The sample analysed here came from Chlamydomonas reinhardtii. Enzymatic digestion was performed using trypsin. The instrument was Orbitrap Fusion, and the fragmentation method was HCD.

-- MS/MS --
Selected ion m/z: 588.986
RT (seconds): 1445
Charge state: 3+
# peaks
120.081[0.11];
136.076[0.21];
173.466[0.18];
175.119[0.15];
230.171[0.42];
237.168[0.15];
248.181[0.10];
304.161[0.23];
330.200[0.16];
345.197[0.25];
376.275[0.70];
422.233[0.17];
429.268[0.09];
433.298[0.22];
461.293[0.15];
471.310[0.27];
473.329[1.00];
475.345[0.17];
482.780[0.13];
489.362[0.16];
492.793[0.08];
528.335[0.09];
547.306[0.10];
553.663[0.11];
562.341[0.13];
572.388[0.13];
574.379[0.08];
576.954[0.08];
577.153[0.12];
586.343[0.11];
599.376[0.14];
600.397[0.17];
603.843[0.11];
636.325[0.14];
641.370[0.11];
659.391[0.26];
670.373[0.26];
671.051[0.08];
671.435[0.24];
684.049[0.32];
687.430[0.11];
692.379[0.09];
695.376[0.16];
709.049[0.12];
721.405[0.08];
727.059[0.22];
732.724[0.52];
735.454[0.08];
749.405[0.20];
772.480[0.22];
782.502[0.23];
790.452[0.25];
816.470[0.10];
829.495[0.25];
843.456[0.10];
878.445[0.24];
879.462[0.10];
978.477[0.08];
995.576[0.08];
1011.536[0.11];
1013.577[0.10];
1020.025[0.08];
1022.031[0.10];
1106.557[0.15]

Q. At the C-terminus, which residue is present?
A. Lysine (K)

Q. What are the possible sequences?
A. (tmt)-EYNLELDPEGK(tmt)
Confidence: secure
Next best: -

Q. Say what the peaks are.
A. imm(Y) 136.076, whole tag 230.171, y4²⁺ 330.200, y1 376.275, y2 433.298, y3 562.341, b3 636.325, y4 659.391, a4 721.405, b4 749.405, b5 878.445, b7 1106.557

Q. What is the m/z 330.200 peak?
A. The m/z 330.200 peak is y4²⁺, meaning the last 4 residues (PEGK), charge 2+.

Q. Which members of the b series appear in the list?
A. b3, b4, b5 and b7.